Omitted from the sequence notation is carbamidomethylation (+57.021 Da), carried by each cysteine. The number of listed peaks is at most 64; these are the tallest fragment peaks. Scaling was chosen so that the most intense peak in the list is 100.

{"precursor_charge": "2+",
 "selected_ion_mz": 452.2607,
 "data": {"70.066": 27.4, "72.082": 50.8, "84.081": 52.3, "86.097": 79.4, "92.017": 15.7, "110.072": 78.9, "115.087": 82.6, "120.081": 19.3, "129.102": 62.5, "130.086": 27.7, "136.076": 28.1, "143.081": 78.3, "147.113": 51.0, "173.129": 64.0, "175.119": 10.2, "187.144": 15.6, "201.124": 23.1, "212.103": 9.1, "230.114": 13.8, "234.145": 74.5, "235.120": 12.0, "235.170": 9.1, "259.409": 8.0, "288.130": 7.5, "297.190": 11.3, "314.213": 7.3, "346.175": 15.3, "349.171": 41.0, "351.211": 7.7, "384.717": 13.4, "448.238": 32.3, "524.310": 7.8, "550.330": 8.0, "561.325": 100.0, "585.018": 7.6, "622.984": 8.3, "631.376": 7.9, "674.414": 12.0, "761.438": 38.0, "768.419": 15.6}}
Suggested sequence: AASILVDSK (0.99)
Formula: C39H70N10O14 | Precursor mass error: -0.5 ppm | Backbone bonds with an ion: 7 of 8 | Protein: Uncharacterized protein (SAMN05444388_101867, A0A1M5HHU3) | Species: Flavobacterium johnsoniae | Precursor neutral mass: 902.507 Da
Annotated peaks:
immonium V 72.082
immonium K-NH3 84.081
immonium L/I 86.097
a2 115.087
y1-H2O 129.102
y1-NH3 130.086
b2 143.081
y1 147.113
internal SI-CO 173.129
internal SI 201.124
b3-H2O 212.103
b3 230.114
y2 234.145
y3 349.171
y4 448.238
y5 561.325
y6 674.414
y7 761.438

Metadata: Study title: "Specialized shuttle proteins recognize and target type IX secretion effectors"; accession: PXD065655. Source species: Flavobacterium johnsoniae. Conditions of this sample: strain: CJ1827 (streptomycin-resistant derivative of ATCC 17061); material: cell lysate; medium: Casitone Yeast Extract (CYE); extract: anti-GFP co-immunoprecipitation after DSSO cross-linking. Cleavage enzyme: trypsin. The peptides were measured on Q Exactive Plus. Fragment peaks have been charge-reduced to 1+ wherever their charge could be determined.